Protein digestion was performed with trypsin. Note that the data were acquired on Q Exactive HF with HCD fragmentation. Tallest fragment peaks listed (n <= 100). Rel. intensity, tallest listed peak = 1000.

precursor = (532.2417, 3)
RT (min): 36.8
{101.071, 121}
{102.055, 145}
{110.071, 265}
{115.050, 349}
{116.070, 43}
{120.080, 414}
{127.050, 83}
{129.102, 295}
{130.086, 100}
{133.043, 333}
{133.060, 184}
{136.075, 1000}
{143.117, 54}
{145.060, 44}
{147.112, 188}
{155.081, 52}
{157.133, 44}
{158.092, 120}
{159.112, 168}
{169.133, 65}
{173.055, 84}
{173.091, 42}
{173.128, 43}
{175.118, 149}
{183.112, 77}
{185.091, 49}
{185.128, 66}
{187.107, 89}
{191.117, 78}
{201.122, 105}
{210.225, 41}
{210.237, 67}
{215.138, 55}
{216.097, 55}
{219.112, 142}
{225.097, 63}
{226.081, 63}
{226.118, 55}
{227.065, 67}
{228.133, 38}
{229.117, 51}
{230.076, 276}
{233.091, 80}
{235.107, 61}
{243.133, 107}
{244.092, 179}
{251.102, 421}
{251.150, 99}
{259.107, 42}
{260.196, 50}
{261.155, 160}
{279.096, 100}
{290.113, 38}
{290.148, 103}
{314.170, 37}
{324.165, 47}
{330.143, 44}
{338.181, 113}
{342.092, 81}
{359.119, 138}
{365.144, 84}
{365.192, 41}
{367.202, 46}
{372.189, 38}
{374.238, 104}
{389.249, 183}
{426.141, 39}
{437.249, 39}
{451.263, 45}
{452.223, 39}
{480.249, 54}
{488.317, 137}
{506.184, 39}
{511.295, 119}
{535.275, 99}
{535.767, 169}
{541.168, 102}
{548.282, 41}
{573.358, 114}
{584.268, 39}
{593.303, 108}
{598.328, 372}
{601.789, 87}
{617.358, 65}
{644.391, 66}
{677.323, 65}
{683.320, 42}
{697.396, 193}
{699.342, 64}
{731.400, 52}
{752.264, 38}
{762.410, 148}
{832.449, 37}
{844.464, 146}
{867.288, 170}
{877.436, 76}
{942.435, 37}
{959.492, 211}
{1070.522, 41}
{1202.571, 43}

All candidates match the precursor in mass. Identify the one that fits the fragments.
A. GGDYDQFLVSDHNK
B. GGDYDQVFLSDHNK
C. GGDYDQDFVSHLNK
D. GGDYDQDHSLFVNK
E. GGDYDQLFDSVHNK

C, GGDYDQDFVSHLNK. Count the b and y ions that match: 10 for A, 9 for B, 14 for C, 10 for D and 10 for E.

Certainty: almost certain, 99%
What each peak is: 147.112 (y1), 261.155 (y2), 374.238 (y3), 511.295 (y4), 598.328 (y5), 697.396 (y6), 844.464 (y7), 959.492 (y8), 480.249 (y8++), 1202.571 (y10), 601.789 (y10++), 683.320 (y11++), 115.050 (b2), 230.076 (b3), 129.102 (y1-H2O), 130.086 (y1-NH3), 1070.522 (y9-NH3), 535.275 (y9-H2O++), 535.767 (y9-NH3++), 324.165 (internal-VSH), 338.181 (internal-SHL), 359.119 (internal-DQD), 365.192 (internal-HLN), 437.249 (internal-VSHL), 452.223 (internal-SHLN), 506.184 (internal-DQDF), 101.071 (Q immonium), 110.071 (H immonium), 120.080 (F immonium), 136.075 (Y immonium)